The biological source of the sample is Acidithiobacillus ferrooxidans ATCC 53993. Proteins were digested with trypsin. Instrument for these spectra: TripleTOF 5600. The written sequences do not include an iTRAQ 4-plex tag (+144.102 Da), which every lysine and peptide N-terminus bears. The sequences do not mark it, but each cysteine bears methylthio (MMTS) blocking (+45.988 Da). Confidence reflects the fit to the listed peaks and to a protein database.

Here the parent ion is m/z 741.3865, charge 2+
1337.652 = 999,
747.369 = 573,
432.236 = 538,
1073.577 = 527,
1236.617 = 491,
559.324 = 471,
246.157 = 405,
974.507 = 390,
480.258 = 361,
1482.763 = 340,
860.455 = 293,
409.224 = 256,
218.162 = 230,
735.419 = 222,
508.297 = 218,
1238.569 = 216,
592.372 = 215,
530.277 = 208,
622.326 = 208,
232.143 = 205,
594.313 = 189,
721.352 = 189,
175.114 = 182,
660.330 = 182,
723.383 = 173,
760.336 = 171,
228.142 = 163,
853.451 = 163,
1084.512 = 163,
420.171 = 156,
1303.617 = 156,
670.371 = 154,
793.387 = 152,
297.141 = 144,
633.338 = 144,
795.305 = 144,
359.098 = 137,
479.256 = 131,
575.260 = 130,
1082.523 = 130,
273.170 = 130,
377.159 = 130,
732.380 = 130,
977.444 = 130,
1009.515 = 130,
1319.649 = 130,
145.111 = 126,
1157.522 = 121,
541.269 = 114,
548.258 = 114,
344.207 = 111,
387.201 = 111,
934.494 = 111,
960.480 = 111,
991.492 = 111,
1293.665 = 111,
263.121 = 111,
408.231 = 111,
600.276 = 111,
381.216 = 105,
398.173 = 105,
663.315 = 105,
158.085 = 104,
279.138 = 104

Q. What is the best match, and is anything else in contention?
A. TYVNISIDAEGR
Match confidence: firm

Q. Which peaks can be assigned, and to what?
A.
747.369	y7
1073.577	y10
1236.617	y11
246.157	b1
974.507	y9
860.455	y8
409.224	b2
218.162	a1
735.419	b5
508.297	b3
622.326	b4
232.143	y2
660.330	y6
732.380	prec-H2O^2
145.111	cleaved tag